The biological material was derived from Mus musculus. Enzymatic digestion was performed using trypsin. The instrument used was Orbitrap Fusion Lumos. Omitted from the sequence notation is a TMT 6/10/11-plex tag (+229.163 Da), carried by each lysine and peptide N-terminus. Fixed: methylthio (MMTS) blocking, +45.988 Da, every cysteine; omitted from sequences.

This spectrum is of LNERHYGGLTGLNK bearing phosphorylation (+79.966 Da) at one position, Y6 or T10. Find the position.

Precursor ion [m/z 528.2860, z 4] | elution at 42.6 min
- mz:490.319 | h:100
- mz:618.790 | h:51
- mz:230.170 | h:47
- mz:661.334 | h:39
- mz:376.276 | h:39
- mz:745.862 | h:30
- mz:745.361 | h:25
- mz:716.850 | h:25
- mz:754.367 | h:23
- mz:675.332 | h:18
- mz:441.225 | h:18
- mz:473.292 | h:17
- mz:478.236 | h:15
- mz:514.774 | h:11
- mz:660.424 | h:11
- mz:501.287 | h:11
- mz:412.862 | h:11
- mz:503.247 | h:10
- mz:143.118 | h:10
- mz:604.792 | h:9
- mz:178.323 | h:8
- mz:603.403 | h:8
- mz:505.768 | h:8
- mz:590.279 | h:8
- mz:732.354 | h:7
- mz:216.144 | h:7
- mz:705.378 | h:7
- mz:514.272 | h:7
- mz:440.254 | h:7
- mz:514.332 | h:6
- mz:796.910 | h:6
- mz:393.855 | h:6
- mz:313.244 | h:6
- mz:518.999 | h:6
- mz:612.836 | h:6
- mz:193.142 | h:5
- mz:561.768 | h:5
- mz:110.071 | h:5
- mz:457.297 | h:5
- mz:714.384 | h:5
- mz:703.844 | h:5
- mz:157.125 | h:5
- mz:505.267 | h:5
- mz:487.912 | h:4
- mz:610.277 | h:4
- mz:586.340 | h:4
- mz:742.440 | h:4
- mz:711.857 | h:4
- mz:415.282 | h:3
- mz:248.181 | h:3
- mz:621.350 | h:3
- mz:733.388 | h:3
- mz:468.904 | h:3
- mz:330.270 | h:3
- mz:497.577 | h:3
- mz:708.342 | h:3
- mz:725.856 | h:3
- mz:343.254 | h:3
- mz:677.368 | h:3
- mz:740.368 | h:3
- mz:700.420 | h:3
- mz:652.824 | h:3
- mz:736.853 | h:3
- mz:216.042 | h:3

Position of the modification: Y6. Written out: LNERHY[+79.9663]GGLTGLNK. The ion evidence from b(8)+++ at 412.862, b(8)++ at 618.790 and b(9)++ at 675.332 matches a modified Y6 and not a modification on T10.

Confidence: very high, 99%
Marked peaks: {"110.07": "immonium H", "216.04": "immonium Y(ph)", "230.17": "cleaved tag", "343.25": "b(1)", "376.28": "y(1)", "393.86": "b(7)+++", "412.86": "b(8)+++", "440.25": "b(5)++", "457.30": "b(2)", "473.29": "y(2)-NH3", "490.32": "y(2)", "503.25": "b(11)+++", "561.77": "b(6)++", "586.34": "b(3)", "590.28": "b(7)++", "603.40": "y(3)", "610.28": "b(8)-NH3++", "618.79": "b(8)++", "660.42": "y(4)", "675.33": "b(9)++", "716.85": "b(10)-H2O++", "725.86": "b(10)++", "742.44": "b(4)", "745.36": "b(11)-H2O++", "745.86": "b(11)-H2O++ iso1", "754.37": "b(11)++"}